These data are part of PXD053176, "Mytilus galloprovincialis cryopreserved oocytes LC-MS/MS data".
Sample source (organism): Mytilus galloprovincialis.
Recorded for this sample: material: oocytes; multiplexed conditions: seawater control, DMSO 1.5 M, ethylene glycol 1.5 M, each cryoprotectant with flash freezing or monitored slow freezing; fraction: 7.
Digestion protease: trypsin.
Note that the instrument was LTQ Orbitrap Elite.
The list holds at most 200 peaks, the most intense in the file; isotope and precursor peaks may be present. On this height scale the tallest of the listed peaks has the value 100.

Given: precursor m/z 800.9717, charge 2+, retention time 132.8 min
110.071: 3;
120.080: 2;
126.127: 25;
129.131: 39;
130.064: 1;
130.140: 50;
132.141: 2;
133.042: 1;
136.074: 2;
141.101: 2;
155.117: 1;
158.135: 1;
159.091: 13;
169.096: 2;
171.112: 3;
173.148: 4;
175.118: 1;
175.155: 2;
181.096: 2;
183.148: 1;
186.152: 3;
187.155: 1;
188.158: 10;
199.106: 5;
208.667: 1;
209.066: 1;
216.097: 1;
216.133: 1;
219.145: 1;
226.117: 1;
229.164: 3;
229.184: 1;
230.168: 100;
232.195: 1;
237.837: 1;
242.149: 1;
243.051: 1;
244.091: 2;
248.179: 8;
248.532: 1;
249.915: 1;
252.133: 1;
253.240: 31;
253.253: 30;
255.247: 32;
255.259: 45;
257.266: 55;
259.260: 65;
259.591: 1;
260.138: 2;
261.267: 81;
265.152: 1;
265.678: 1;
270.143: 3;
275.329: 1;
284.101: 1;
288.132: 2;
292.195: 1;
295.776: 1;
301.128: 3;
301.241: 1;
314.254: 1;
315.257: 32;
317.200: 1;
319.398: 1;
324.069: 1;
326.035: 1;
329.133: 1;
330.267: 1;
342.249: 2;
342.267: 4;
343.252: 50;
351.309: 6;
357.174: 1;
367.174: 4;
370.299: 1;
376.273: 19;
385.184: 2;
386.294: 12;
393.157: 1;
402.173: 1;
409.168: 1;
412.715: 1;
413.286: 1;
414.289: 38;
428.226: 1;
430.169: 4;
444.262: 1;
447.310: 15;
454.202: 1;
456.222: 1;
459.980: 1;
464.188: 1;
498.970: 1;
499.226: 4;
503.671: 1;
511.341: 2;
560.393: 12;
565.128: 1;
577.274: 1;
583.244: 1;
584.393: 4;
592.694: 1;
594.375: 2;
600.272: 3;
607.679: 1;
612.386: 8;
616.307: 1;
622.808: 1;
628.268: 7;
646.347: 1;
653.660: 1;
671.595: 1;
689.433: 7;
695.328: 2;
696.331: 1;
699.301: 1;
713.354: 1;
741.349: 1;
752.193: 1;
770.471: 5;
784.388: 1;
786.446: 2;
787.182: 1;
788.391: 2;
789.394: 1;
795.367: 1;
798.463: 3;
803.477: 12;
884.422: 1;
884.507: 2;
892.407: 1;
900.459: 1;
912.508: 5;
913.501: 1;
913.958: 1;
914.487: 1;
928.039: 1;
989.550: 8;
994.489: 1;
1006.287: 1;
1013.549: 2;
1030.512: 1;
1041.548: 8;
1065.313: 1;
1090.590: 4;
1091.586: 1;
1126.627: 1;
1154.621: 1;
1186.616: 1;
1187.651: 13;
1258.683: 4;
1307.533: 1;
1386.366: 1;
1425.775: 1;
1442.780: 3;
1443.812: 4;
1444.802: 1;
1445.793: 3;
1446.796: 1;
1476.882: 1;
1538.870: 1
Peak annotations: 376.273: y1 +K[TMT6plex], 447.310: y2 +A, 560.393: y3 +L, 689.433: y4 +E, 803.477: y5 +N, 989.550: y6 +W, 1090.590: y7 +T, 1187.651: y8 +P, 1258.683: y9 +A, 343.252: b1 +[TMT6plex]-L, 414.289: b2 +A, 511.341: b3 +P, 612.386: b4 +T, 798.463: b5 +W, 912.508: b6 +N, 1041.548: b7 +E, 1154.621: b8 +L, 786.446: y5-NH3, 594.375: b4-H2O, 315.257: a1, 386.294: a2, 584.393: a4, 770.471: a5, 884.507: a6, 1013.549: a7, 252.133: internal-APT-H2O, 270.143: internal-APT, 357.174: internal-NEL, 367.174: internal-PTW-H2O, 385.184: internal-PTW, 402.173: internal-TWN, 430.169: internal-WNE, 456.222: internal-APTW, 499.226: internal-PTWN, 628.268: internal-PTWNE, 741.349: internal-PTWNEL, 159.091: W immonium, 230.168: tag ion, 126.127: reporter, 129.131: reporter, 130.140: reporter, 1091.586: y7 13C
Putative IDs:
1. [TMT6plex]-LAPTWNELAK[TMT6plex]: firm, 99%
Mods: a TMT 6/10/11-plex tag on the N-terminus and a TMT 6/10/11-plex tag on K10
Chemical formula: C69[13C]8H123N15[15N]2O19
Calculated mass: 1599.9390 Da
Precursor error: -6.4 ppm
Intensity explained: 51%
Neutral mass: 1599.929 Da
Stretches of unproven order: none